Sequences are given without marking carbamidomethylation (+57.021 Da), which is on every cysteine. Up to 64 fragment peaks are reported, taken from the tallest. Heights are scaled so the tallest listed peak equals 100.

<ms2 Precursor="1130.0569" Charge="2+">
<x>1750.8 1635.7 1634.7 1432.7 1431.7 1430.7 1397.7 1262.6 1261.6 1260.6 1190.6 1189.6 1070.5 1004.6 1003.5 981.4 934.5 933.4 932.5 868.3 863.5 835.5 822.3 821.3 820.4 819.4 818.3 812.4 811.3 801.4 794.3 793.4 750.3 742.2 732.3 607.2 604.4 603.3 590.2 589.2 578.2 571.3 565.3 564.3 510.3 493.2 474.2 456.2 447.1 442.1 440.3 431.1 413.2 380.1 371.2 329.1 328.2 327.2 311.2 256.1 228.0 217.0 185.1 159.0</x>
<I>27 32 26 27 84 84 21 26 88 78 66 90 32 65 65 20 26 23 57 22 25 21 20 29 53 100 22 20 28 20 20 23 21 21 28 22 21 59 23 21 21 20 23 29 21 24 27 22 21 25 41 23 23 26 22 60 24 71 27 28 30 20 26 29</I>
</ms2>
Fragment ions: 228.0 [b3-H2O], 256.1 [y2], 327.2 [y3], 329.1 [b4-H2O], 440.3 [y4], 510.3 [b5], 603.3 [y5], 604.4 [y5 isotope], 607.2 [b6-H2O], 732.3 [y6], 801.4 [y7-H2O or a8], 811.3 [b8-H2O], 819.4 [y7], 820.4 [y7 isotope], 868.3 [b9-H2O], 932.5 [y8], 933.4 [y8 isotope], 981.4 [b10-H2O], 1003.5 [y9], 1070.5 [b11], 1189.6 [y10], 1190.6 [y10 isotope], 1260.6 [y11], 1430.7 [y13], 1431.7 [y13 isotope], 1634.7 [y15], 1635.7 [y15 isotope]
Top candidate: GTSTYDGFGLAWAISEYIATK(+8.01) [very strong, 99%]
Monoisotopic mass: 2258.0987 Da
Precursor mass error: +0.3 ppm
Matched intensity: 56%
Observed mass: 2258.099 Da
Stretches of unproven order: G1-Y5, G7-F8, G9-L10, T20-K21

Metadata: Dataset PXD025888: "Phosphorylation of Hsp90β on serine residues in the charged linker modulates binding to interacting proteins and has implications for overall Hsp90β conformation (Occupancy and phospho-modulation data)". Material from Homo sapiens was analysed. The peptides were measured on Orbitrap Fusion. Fragment m/z values are accurate only to about 0.5.